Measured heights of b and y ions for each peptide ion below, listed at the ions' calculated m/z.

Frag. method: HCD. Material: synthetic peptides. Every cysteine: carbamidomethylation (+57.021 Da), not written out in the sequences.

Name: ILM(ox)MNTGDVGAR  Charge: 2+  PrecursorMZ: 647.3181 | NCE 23
175.119 (4) y1; 227.175 (21) b2; 246.156 (2) y2; 303.178 (14) y3; 374.211 (35) b3; 402.246 (11) y4;
505.251 (6) b4; 517.273 (3) y5; 534.234 (100) y10^2+; 574.294 (21) y6; 590.776 (39) y11^2+; 619.294 (8) b5;
675.342 (21) y7; 720.342 (5) b6; 789.385 (29) y8; 892.390 (3) b8; 920.425 (44) y9; 991.459 (3) b9;
1067.461 (31) y10; 1119.517 (1) b11; 1180.545 (1) y11

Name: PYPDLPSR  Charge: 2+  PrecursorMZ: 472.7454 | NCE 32
175.119 (4) y1; 261.123 (13) b2; 342.687 (21) y6^2+; 359.204 (12) y3; 424.219 (4) y7^2+; 472.288 (55) y4;
587.315 (15) y5; 684.367 (100) y6; 847.431 (8) y7

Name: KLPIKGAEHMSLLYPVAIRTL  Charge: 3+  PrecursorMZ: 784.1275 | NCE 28
242.186 (12) b2; 339.239 (2) b3; 385.250 (21) y7^2+; 389.251 (2) y3; 452.323 (2) b4; 466.782 (7) y8^2+;
487.793 (4) b9^2+; 502.335 (4) y4; 553.313 (7) b10^2+; 573.372 (10) y5; 580.418 (1) b5; 596.829 (16) b11^2+;
653.371 (32) b12^2+; 672.440 (6) y6; 709.913 (40) b13^2+; 757.432 (1) y13^2+; 769.493 (100) y7; 791.445 (30) b14^2+;
885.982 (3) y16^2+; 932.556 (37) y8; 950.030 (6) y17^2+; 974.578 (2) b9; 1006.572 (1) y18^2+; 1045.641 (15) y9;
1055.098 (31) y19^2+; 1111.640 (3) y20^2+; 1158.724 (4) y10; 1245.757 (8) y11; 1376.797 (1) y12; 1418.819 (1) b13